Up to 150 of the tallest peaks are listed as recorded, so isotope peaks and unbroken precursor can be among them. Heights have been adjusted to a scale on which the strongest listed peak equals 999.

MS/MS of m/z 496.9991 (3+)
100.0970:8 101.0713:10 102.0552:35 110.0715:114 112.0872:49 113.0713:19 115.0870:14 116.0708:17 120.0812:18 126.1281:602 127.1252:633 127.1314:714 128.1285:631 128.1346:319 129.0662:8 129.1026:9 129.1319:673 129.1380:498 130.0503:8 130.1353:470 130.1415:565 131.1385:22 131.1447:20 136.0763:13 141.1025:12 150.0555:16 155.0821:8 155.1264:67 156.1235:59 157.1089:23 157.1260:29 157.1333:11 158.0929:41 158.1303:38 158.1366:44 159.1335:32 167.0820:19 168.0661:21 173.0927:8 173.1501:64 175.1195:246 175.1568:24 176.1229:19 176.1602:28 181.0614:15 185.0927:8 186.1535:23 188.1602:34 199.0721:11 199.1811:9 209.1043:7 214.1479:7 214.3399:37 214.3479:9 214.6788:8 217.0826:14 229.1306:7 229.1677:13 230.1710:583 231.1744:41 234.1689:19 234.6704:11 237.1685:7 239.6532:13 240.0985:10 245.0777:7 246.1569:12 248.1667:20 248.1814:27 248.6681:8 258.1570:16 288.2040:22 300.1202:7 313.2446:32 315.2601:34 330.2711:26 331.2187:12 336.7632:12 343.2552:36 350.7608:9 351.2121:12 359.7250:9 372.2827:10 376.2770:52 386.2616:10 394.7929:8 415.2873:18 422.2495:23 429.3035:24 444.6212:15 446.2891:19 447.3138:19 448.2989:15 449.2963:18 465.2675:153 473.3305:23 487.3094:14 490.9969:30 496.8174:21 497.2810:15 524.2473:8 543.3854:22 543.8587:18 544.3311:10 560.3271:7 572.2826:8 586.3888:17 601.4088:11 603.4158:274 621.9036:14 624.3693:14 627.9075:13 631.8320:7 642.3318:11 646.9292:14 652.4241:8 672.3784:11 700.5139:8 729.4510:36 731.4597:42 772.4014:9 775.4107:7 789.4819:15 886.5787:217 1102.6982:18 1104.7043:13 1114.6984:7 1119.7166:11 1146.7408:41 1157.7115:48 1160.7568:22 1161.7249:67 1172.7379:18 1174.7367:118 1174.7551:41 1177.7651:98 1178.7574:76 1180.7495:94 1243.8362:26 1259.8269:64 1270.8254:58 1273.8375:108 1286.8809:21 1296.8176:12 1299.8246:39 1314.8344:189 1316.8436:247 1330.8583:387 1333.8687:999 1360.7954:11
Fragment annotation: 175.1195 (y1+) | 246.1569 (y2+) | 603.4158 (y3+) | 359.7250 (y4++) | 789.4819 (y5+) | 1146.7408 (y6+) | 343.2552 (b1+) | 700.5139 (b2+) | 350.7608 (b2++) | 886.5787 (b4+) | 1243.8362 (b5+) | 157.1089 (y1-H2O+) | 158.0929 (y1-NH3+) | 229.1306 (y2-NH3+) | 586.3888 (y3-NH3+) | 351.2121 (y4-NH3++) | 315.2601 (a1+) | 490.9969 (precursor-H2O+++) | 112.0872 (immonium R-NH3) | 230.1710 (whole tag) | 126.1281 (reporter) | 127.1252 (reporter) | 127.1314 (reporter) | 128.1285 (reporter) | 128.1346 (reporter) | 129.1319 (reporter) | 129.1380 (reporter) | 130.1353 (reporter) | 130.1415 (reporter) | 131.1385 (reporter) | 131.1447 (reporter) | 176.1229 (y1+ iso1) | 231.1744 (whole tag iso1)
Assignment: (+229.16)-LK(+229.16)ADK(+229.16)AR, near certain, 98%
Mods: a TMT 6/10/11-plex tag on the N-terminus, a TMT 6/10/11-plex tag on K2 and a TMT 6/10/11-plex tag on K5 | Monoisotopic mass: 1487.9756 Da | Intensity explained: 60% | Precursor neutral mass: 1487.975 Da | Order taken from the database: none

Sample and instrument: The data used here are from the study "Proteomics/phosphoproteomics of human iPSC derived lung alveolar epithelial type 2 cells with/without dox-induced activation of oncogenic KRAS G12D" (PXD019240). The sample was sourced from Homo sapiens. Conditions of this sample: strain: iPSC line with NKX2-1 GFP and SFTPC tdTomato reporters; material: iPSC-derived alveolar epithelial type 2 cells; genotype: doxycycline-inducible KRAS G12D in AAVS1; extract: whole proteome; tmt mix: doxycycline vs vehicle. For digestion, trypsin was used. Acquisition instrument: Q Exactive HF-X. Fragments with a clear isotope pattern were recalculated as singly charged ions.